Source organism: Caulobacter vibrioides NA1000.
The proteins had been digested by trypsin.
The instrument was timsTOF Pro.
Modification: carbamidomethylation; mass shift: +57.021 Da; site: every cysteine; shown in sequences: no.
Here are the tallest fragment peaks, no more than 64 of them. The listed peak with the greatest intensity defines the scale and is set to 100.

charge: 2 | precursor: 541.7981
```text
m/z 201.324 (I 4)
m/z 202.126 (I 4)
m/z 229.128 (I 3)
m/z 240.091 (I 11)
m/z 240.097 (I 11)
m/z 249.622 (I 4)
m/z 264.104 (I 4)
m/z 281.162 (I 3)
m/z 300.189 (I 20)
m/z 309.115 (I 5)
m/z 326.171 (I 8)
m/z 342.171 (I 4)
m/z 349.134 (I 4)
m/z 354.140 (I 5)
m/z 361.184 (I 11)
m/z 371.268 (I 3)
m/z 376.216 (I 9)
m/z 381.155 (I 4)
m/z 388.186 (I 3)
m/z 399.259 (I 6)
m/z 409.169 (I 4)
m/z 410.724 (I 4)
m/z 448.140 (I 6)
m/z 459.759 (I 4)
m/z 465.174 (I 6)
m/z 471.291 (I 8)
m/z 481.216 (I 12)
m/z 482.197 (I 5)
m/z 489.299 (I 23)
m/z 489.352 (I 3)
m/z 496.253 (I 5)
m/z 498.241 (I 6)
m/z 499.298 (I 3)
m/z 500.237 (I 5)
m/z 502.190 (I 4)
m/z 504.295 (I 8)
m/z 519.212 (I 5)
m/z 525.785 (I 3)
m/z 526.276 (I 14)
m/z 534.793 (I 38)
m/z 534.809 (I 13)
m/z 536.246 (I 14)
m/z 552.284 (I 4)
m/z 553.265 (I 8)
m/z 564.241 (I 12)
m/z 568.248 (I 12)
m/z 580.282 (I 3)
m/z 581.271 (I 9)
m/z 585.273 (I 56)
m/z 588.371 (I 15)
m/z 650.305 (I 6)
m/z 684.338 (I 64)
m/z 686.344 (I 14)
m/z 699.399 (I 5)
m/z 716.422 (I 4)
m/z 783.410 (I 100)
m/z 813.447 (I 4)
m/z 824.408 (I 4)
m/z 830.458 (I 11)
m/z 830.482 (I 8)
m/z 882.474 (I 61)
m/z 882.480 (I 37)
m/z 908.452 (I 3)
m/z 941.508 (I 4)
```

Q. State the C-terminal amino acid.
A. R, that is, arginine.

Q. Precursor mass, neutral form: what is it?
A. (m/z − 1.00728) × 2 = 1081.582 Da.

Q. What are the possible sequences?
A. TVVVVSHGER
Chance of being right: 99%
Close rivals: none in contention

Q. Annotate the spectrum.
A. 300.189 is b(3), 361.184 is y(3), 399.259 is b(4), 481.216 is y(4)-NH3, 498.241 is y(4), 568.248 is y(5)-NH3, 585.273 is y(5), 684.338 is y(6), 783.410 is y(7), 882.480 is y(8)

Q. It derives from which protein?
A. P-type Zn(2+) transporter (CCNA_02811, A0A0H3CA19), residues 479 to 488.

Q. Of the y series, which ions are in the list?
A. y3, y4, y5, y6, y7 and y8.

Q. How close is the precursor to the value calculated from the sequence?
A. The calculated m/z is 541.8013, so the error is -5.9 ppm.

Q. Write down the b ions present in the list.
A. b3 and b4.